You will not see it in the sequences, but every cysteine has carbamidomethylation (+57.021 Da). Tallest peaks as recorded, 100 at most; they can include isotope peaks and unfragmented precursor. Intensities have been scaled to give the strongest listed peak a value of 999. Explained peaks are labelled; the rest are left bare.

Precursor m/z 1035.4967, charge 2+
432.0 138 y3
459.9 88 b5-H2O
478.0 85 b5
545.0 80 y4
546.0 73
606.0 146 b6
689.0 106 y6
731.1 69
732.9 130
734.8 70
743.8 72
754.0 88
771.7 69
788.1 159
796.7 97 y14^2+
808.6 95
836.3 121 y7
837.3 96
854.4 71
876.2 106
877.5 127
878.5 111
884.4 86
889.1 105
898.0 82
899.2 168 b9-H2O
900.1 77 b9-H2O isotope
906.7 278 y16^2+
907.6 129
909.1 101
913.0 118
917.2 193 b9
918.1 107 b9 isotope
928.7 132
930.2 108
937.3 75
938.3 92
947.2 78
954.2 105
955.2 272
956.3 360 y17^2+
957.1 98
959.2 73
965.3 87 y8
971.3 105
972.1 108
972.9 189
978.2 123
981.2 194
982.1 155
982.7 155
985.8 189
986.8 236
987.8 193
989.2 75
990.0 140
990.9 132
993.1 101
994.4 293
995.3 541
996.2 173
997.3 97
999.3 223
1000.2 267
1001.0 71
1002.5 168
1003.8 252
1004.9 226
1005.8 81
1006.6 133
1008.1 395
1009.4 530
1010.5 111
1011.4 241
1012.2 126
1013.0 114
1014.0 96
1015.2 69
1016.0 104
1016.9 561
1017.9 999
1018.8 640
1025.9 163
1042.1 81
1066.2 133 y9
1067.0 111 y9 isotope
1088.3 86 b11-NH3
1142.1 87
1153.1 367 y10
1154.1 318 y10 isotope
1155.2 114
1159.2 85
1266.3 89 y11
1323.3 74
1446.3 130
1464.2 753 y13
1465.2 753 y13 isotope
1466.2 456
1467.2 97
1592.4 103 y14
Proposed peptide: SAVGYQPTLSTEM(ox)GSLQER, probability 0.99
PTMs: oxidation on M13
Formula: C86H140N24O33S
Calculated monoisotopic mass: 2068.9735 Da
Share of listed intensity explained: 27%
Precursor neutral mass: 2068.979 Da
Termini: one end was not made by the enzyme
Residues whose order the peaks leave open: S1-A2, G4-Y5, P7-T8, G14-S15, Q17-R19

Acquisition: Digested with trypsin. Fragment ions were generated by CID. Low-resolution MS/MS; allow 0.5 m/z on fragment masses.